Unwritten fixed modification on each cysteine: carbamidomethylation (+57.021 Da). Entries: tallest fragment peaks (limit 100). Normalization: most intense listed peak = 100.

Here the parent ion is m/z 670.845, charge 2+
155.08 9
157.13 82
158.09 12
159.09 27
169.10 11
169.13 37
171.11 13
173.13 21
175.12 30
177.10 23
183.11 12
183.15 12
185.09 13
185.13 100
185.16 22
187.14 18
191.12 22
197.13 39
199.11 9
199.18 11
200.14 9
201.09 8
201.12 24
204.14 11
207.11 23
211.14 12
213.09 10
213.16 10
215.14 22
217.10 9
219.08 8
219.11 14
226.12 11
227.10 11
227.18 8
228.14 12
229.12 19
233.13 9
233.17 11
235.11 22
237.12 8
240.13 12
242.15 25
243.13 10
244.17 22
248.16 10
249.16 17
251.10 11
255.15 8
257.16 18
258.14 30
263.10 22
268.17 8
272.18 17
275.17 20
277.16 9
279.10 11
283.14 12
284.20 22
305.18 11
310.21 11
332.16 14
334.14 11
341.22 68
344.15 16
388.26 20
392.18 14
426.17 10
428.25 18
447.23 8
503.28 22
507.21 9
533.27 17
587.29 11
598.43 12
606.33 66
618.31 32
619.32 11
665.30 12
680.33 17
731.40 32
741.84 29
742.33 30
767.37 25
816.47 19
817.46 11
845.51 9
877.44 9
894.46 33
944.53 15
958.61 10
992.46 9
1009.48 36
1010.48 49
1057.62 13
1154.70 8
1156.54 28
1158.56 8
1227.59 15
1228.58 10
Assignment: LAFDYLDDLQK - 99%
Molecular formula: C62H93N13O20
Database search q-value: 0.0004
Fragment ions: 275.17 is y2, 388.26 is y3, 503.28 is y4, 618.31 is y5, 731.40 is y6, 894.46 is y7, 1009.48 is y8, 1156.54 is y9, 1227.59 is y10, 185.13 is b2, 447.23 is b4, 257.16 is y2-18, 258.14 is y2-17, 877.44 is y7-17, 992.46 is y8-17, 157.13 is a2, 334.14 is int(AFD), 392.18 is int(DYL), 426.17 is int(FDY), 507.21 is int(DYLD)

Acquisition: Proteolysis: trypsin. The mass spectrometer was Q Exactive.